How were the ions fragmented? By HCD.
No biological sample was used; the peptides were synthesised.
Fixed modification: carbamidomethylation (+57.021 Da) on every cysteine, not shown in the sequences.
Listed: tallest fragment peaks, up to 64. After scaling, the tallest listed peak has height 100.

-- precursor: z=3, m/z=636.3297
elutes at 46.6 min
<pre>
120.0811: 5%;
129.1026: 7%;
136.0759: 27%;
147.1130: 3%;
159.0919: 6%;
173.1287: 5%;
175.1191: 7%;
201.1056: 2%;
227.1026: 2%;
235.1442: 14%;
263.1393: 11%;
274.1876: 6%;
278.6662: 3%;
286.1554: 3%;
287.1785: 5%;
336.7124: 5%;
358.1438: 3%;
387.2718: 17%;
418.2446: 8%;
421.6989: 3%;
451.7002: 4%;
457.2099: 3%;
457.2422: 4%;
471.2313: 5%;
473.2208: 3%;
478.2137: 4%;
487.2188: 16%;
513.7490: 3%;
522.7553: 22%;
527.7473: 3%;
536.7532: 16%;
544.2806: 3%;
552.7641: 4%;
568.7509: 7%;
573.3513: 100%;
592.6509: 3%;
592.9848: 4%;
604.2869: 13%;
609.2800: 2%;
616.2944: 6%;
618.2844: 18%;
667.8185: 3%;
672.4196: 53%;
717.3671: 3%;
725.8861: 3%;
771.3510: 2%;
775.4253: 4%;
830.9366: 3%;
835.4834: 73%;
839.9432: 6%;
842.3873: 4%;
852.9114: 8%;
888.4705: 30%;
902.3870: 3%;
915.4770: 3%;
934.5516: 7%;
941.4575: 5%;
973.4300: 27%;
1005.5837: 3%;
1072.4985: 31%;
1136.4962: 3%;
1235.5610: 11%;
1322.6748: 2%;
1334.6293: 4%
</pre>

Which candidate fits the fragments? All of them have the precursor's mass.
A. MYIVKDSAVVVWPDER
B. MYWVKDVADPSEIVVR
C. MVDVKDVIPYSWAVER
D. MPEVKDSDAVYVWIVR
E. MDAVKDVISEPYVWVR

D, that is, MPEVKDSDAVYVWIVR. The b and y ion matches total 2 for A, 3 for B, 3 for C, 28 for D and 3 for E.

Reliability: firm, 99%
Ion assignments: 175.1191 = y1, 274.1876 = y2, 387.2718 = y3, 573.3513 = y4, 287.1785 = y4++, 672.4196 = y5, 336.7124 = y5++, 835.4834 = y6, 418.2446 = y6++, 934.5516 = y7, 1005.5837 = y8, 1322.6748 = y11, 725.8861 = y12++, 775.4253 = y13++, 839.9432 = y14++, 888.4705 = y15++, 592.6509 = y15+++, 358.1438 = b3, 457.2099 = b4, 902.3870 = b8, 451.7002 = b8++, 973.4300 = b9, 487.2188 = b9++, 1072.4985 = b10, 536.7532 = b10++, 1235.5610 = b11, 618.2844 = b11++, 1334.6293 = b12, 667.8185 = b12++, 278.6662 = y4-NH3++, 830.9366 = y14-H2O++, 478.2137 = b9-H2O++, 527.7473 = b10-H2O++, 609.2800 = b11-H2O++, 201.1056 = a2, 227.1026 = PE internal, 235.1442 = VY-CO internal, 263.1393 = VY internal, 286.1554 = VW internal, 136.0759 = imm(Y), 159.0919 = imm(W), 592.9848 = y15+++ M+1